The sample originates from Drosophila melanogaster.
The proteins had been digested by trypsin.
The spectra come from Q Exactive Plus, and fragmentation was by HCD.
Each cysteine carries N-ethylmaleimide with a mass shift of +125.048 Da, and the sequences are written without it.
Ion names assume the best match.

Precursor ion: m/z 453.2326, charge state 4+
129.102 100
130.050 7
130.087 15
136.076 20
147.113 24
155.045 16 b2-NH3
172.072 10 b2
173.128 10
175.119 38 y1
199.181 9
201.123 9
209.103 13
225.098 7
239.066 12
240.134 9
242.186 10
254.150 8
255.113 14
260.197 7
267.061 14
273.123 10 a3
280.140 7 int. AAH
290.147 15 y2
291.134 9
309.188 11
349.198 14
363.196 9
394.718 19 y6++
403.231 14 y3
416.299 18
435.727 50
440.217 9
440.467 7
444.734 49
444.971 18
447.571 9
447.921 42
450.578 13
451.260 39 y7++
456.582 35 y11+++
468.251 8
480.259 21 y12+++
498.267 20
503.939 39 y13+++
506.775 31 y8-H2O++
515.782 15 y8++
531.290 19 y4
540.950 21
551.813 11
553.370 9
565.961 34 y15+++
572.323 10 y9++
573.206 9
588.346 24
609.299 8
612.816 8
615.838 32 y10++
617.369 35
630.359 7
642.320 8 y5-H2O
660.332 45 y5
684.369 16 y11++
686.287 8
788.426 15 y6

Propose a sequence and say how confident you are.
NGEAAHSLELKEQIDR [almost certain, 99%]

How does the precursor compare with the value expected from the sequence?
Compared with the calculated m/z (453.2327), the error amounts to -0.2 ppm.

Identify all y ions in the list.
y1, y2, y3, y4, y5, y6, y7, y8, y9, y10, y11, y12, y13 and y15.